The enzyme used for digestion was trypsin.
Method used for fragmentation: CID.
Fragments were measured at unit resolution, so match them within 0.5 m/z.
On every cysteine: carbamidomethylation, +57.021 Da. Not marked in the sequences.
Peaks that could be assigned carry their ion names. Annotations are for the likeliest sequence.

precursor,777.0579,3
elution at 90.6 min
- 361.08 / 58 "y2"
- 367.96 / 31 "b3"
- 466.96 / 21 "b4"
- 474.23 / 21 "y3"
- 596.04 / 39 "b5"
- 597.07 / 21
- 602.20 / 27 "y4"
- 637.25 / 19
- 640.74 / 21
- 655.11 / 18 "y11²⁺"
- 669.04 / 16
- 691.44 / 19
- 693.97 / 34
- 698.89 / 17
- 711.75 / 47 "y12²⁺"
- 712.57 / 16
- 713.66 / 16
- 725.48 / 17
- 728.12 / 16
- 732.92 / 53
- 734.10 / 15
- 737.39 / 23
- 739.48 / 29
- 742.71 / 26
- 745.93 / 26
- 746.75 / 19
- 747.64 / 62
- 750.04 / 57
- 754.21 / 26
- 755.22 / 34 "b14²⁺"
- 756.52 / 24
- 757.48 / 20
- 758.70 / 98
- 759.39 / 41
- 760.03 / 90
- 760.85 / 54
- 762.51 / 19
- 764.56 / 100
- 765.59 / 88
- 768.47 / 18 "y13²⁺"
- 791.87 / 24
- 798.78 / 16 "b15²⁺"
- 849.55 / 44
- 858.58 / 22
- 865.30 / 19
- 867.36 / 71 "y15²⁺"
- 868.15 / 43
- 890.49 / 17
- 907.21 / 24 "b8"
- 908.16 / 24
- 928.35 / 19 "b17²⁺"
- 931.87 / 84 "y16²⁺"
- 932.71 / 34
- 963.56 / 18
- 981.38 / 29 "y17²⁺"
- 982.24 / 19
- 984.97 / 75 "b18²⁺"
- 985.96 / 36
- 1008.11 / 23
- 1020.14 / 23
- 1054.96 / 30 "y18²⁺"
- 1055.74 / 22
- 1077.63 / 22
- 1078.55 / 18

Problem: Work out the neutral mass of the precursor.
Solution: 2328.152 Da, obtained as 3 × (m/z − 1.00728).

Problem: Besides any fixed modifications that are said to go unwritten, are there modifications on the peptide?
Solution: Nope.

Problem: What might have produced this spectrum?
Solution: GYFVEPTIISDVSTSMQIWR
Posterior probability: 0.99

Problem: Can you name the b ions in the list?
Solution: b3, b4, b5, b8, b14, b15, b17 and b18.

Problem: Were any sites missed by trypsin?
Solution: The peptide contains none.

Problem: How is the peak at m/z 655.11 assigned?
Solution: m/z 655.11 is labelled y11²⁺, which refers to the last 11 residues (SDVSTSMQIWR), charge 2+.

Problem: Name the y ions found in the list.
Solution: y2, y3, y4, y11, y12, y13, y15, y16, y17 and y18.